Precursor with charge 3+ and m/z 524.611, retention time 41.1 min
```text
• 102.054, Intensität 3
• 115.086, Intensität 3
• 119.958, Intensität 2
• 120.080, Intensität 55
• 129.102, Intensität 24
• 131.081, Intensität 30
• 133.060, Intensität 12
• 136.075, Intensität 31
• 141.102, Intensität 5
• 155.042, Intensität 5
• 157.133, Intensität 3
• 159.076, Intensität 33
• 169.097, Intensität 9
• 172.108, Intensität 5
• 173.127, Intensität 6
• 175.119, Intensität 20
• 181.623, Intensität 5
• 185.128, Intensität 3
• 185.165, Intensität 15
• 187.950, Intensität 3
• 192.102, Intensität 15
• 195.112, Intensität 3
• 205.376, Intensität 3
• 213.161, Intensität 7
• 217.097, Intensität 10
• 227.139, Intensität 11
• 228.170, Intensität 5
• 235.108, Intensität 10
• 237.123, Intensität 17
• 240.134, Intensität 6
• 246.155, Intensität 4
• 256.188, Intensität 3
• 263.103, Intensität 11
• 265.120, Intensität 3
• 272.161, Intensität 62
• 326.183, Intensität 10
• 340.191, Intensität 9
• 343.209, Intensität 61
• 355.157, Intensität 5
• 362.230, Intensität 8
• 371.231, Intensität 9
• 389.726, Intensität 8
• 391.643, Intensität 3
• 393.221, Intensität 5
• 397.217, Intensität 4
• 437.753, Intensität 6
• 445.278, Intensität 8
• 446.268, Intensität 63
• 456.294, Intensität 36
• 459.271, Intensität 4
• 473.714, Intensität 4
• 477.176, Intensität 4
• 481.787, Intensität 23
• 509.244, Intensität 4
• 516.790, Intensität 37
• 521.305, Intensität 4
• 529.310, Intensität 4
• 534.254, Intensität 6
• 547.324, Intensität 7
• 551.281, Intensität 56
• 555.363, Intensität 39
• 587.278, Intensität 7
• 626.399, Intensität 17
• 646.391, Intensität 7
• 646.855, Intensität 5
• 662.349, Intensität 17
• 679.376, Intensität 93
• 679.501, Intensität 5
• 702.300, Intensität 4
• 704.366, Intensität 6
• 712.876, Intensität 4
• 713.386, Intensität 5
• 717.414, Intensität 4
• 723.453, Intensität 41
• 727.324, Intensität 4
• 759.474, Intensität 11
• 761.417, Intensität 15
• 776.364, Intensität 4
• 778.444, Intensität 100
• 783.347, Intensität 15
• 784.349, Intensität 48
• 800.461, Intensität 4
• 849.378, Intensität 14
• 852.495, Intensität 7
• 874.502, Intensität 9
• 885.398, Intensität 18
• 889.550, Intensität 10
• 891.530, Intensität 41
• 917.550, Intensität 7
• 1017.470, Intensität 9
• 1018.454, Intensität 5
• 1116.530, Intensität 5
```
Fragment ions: 175.119 [y1 +R]; 246.155 [y2 +A]; 343.209 [y3 +P]; 172.108 [y3 2+]; 456.294 [y4 +L]; 555.363 [y5 +V]; 626.399 [y6 +A]; 723.453 [y7 +P]; 362.230 [y7 2+]; 852.495 [y8 +E]; 712.876 [y13 2+]; 263.103 [b2 +FD]; 849.378 [b7]; 473.714 [b8 2+ +P]; 1017.470 [b9 +A]; 509.244 [b9 2+]; 1116.530 [b10 +V]; 326.183 [y3-NH3]; 481.787 [y9-H2O 2+]; 646.855 [y12-NH3 2+]; 704.366 [y13-NH3 2+]; 235.108 [a2]; 102.054 [imm(E)]; 120.080 [imm(F)]
Call: FDNSQKEPAVLPAR (0.99)
Mods: none
Monoisotopic mass: 1570.8104 Da
Backbone bonds with an ion: 10 of 13
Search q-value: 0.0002
Observed mass: 1570.811 Da
Termini: one end was not made by the enzyme
Residues whose order the peaks leave open: N3-K6

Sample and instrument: The specimen is from Arabidopsis thaliana. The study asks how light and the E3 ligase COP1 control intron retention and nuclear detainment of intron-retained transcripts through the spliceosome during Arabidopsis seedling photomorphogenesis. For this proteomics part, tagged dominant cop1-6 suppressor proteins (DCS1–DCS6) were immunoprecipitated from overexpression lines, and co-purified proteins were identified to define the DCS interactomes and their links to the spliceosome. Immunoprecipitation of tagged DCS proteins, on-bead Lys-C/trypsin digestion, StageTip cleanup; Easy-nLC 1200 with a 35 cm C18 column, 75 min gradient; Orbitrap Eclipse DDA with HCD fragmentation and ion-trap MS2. Conditions of this sample: genotype: DCS2 overexpression (YFP tag); treatment: immunoprecipitation bait DCS2 (YFP tag). Proteins were subjected to digestion with trypsin. These are HCD spectra.